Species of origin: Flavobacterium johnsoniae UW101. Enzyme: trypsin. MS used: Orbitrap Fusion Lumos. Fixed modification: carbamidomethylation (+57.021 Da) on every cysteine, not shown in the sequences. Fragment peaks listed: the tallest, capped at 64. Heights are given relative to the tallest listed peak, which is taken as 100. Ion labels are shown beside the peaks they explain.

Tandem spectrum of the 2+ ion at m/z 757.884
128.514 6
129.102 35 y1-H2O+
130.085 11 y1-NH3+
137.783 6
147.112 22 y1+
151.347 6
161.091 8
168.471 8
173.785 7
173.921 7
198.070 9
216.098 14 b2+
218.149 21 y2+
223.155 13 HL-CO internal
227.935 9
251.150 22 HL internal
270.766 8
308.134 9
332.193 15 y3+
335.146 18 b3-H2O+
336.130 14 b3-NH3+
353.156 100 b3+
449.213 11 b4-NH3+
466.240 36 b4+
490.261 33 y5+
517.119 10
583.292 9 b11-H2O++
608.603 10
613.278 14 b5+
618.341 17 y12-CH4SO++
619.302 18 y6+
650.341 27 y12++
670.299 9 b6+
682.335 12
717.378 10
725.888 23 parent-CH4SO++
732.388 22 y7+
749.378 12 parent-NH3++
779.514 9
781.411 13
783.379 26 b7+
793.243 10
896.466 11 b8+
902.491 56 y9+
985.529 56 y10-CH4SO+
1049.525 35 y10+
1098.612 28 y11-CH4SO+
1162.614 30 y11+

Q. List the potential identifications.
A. TNHLM(+15.99)GLLEGTNAK
Match probability: 0.99
Other possibilities: none

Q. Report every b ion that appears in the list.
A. b2, b3, b4, b5, b6, b7 and b8.

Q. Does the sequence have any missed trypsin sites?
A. None.

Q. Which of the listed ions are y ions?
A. y1, y2, y3, y5, y6, y7, y9, y10, y11 and y12.